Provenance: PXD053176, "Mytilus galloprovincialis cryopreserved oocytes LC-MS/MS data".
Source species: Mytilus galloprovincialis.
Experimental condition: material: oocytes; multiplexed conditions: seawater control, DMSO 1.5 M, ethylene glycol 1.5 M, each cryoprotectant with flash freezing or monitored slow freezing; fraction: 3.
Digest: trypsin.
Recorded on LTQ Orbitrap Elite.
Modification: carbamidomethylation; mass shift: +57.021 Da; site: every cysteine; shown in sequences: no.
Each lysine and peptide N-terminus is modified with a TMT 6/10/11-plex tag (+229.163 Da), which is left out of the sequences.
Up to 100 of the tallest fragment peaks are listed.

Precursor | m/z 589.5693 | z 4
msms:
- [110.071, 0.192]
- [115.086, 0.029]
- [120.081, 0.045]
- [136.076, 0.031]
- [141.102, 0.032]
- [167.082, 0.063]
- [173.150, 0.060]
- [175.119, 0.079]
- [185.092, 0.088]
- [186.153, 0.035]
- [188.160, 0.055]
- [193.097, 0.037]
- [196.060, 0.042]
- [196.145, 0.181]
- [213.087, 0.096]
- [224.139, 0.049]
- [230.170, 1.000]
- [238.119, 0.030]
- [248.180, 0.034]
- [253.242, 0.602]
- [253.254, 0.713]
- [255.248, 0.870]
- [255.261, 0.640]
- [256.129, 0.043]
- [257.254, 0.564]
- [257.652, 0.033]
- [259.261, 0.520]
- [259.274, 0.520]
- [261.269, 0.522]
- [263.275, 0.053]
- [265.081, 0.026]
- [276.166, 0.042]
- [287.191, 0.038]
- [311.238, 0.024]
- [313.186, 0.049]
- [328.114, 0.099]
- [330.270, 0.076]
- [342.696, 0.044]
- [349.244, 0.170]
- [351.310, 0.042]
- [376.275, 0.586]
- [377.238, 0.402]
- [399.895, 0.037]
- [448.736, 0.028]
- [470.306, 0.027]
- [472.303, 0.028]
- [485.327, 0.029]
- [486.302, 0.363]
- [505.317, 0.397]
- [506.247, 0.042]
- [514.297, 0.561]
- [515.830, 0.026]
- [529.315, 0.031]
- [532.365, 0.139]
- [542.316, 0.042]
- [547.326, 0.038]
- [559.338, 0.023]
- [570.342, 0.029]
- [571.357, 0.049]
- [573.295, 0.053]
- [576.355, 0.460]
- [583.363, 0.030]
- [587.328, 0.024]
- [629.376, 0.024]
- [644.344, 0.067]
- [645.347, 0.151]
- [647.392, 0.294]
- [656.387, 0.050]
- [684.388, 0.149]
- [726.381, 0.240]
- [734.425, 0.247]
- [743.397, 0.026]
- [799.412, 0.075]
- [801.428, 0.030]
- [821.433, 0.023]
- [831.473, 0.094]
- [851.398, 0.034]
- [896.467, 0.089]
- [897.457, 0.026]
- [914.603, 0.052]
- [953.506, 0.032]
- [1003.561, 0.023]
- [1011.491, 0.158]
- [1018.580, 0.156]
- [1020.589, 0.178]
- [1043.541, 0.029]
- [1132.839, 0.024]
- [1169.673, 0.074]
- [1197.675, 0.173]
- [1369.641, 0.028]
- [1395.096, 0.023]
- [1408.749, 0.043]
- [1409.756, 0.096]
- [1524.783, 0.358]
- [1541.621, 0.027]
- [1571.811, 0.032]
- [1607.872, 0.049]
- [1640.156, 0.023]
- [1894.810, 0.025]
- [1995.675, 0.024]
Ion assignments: intact tag 230.170, y1 376.275, b2 514.297, y3 576.355, b1 377.238, y2 505.317, a2 486.302, b9 1524.783, y4 647.392, y5 734.425, b4 726.381, imm. H 110.071, b6 1197.675, a1 349.244, int PDKN 684.388, int PDD 328.114, b8 1409.756, y6 831.473, int PDKNPD 896.467, a6 1169.673, imm. F 120.081, int PSA 256.129, b5²⁺ 542.316, b6³⁺ 399.895, b2²⁺ 257.652, int PSA-H2O 238.119, int PDK 570.342, y4-H2O 629.376
Candidate sequences:
1) FHPDKNPDDPSAAEK (0.99)
Modified residues: only the fixed ones
Calculated monoisotopic mass: 2354.2475 Da
Share of listed intensity explained: 43%
From protein: DnaJ homolog subfamily C member 5 (MGAL_10B004513, A0A8B6BY20)
Residues: 40-54
Order not fixed by the main ion series: P3-D4, P7-D8